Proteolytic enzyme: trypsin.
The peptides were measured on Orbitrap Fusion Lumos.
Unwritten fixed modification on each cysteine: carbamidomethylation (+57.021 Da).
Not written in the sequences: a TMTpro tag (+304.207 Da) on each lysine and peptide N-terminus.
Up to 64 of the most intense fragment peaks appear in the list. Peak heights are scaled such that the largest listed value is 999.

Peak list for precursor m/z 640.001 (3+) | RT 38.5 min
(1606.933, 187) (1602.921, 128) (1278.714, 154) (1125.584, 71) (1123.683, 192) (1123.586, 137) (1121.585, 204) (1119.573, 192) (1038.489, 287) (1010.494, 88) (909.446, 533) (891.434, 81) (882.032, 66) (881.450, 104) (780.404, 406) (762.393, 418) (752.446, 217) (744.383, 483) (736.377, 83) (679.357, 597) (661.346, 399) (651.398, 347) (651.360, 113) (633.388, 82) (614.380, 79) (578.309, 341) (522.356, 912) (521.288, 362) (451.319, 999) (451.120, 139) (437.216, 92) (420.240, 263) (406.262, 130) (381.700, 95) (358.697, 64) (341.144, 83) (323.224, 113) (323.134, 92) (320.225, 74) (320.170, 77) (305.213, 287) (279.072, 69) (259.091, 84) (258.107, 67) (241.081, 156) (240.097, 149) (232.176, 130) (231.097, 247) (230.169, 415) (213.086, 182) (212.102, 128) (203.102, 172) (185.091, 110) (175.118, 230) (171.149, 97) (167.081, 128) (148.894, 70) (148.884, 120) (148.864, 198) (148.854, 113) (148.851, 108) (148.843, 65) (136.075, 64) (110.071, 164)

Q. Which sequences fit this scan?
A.
  TN[+0.9840]GTTEEQTEAK [0.99]

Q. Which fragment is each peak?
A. y1 451.319, y2 522.356, y3 651.398, y4 752.446, b1 406.262, b2 521.288, b3 578.309, b4 679.357, b5 780.404, b6 909.446, b7 1038.489, y3-H2O 633.388, b4-H2O 661.346, b5-H2O 762.393, b6-H2O 891.434, a4 651.360, a6 881.450, a7 1010.494, TT-H2O internal 185.091, TT internal 203.102, TE-H2O internal 213.086, TE internal 231.097, EQ-H2O internal 240.097, EE-H2O internal 241.081, EQ internal 258.107, EE internal 259.091, intact tag 305.213

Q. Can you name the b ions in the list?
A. b1, b2, b3, b4, b5, b6 and b7.

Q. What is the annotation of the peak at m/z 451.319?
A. The peak at m/z 451.319 belongs to y1, i.e. the last residue (K), charge 1+.

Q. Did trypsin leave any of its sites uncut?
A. No missed sites.